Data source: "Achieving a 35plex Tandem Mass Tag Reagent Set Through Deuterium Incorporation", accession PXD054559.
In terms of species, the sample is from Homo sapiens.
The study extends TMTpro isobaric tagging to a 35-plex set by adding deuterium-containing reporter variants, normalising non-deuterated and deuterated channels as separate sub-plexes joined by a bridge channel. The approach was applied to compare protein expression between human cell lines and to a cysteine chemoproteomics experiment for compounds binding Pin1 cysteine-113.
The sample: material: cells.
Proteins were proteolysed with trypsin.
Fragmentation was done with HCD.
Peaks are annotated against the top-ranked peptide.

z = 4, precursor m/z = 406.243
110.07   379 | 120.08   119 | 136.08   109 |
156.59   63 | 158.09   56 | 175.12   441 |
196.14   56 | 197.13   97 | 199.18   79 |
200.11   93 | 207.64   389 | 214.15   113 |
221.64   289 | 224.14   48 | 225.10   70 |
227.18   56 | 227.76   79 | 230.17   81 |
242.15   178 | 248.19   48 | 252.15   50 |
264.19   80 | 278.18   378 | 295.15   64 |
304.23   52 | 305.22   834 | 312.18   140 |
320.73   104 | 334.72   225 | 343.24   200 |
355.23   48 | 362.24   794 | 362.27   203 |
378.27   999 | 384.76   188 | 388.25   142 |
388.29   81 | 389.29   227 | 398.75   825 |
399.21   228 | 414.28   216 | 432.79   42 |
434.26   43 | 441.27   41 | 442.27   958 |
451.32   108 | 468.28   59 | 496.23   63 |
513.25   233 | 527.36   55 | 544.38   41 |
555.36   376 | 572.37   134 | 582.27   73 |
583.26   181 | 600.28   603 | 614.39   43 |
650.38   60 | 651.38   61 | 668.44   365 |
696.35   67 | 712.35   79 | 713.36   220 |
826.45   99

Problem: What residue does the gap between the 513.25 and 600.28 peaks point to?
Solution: The separation is 87.03, consistent with serine (S) at residue mass 87.03.

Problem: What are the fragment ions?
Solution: 175.12 is y1 | 312.18 is y2 | 156.59 is y2^2+ | 399.21 is y3 | 200.11 is y3^2+ | 513.25 is y4 | 600.28 is y5 | 713.36 is y6 | 826.45 is y7 | 442.27 is b1 | 221.64 is b1^2+ | 555.36 is b2 | 278.18 is b2^2+ | 668.44 is b3 | 334.72 is b3^2+ | 398.75 is b4^2+ | 158.09 is y1-NH3 | 295.15 is y2-NH3 | 496.23 is y4-NH3 | 582.27 is y5-H2O | 583.26 is y5-NH3 | 696.35 is y6-NH3 | 414.28 is a1 | 527.36 is a2 | 199.18 is int LL-CO | 214.15 is int LQ-CO | 225.10 is int SH | 227.18 is int LL | 242.15 is int LQ | 355.23 is int LLQ | 110.07 is immonium H | 305.22 is tag ion

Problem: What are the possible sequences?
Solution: [+304.2071]-HLLQLLSNSHR (confidence 0.99)